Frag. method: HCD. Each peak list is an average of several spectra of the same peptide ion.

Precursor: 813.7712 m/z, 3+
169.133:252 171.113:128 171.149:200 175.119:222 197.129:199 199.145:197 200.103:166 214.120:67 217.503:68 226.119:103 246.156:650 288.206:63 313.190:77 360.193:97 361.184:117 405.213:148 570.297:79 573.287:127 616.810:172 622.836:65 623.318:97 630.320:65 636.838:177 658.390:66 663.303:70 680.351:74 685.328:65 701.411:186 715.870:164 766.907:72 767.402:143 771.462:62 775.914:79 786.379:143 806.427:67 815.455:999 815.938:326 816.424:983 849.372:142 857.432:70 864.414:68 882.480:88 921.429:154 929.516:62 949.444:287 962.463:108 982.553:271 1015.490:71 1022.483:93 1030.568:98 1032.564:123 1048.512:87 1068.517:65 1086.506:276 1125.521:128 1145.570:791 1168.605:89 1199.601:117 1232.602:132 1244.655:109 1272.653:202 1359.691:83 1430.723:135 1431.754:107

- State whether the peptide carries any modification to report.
  No reportable modification.

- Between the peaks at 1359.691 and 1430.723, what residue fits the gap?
  Gap of 71.032 observed, consistent with residue mass 71.037 for alanine (A).

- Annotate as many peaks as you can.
  175.119 = y1 +R, 288.206 = y2 +L, 701.411 = y5 +HLY, 816.424 = y6 +D, 929.516 = y7 +L, 1030.568 = y8 +T, 1244.655 = y10 +VD, 622.836 = y10^2+, 1359.691 = y11 +D, 680.351 = y11^2+, 1430.723 = y12 +A, 715.870 = y12^2+, 806.427 = y14-NH3^2+

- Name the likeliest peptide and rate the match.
  QGELLNRVVADVDTLDHLYLR
Reliability: confident, 99%
Next best: n/a

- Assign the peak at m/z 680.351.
  m/z 680.351: y11^2+, the last 11 residues (DVDTLDHLYLR), charge 2+.

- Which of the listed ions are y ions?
  y1, y2, y5, y6, y7, y8, y10, y11 and y12.

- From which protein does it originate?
  Glutathione/L-cysteine transport system ATP-binding/permease protein CydC (cydC, P23886), residues 116 to 136.